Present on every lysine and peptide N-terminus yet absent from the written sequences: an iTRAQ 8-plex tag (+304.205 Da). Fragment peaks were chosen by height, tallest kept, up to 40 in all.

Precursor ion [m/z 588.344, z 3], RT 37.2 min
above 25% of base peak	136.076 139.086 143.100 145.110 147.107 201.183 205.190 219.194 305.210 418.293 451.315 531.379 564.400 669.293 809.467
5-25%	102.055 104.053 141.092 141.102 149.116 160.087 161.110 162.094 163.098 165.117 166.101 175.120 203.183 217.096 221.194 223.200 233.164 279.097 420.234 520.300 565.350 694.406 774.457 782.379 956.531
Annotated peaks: y1 +K 451.315, y2 +N 565.350, y3 +E 694.406, b1 +I 418.293, b2 +I 531.379, b4 +YD 809.467, b5 +F 956.531, E immonium 102.055, Y immonium 136.076, whole tag 305.210
Sequence: IIYDFIENK, probability 0.99
Mods: only the fixed ones
Chemical formula: C69[13C]14H131N17[15N]2O22
Theoretical neutral mass: 1762.0126 Da
Intensity explained: 39%
Backbone bonds with an ion: 7 of 8
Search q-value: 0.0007
Protein: WASP like actin nucleation promoting factor b (A0A3Q1G8K9)
Species: Acanthochromis polyacanthus
Observed mass: 1762.010 Da
Stretches of unproven order: Y3-D4

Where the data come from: Source organism: Acanthochromis polyacanthus. Experimental condition: material: whole brain; time: juvenile, 5 weeks old; extract: protein, tryptic peptides, SCX fractionated; mixed channels: control and elevated CO2 (short-term, long-term, inter-generational) for sensitive and tolerant parental phenotypes. Digestion was done with trypsin. These spectra were measured on Q Exactive HF.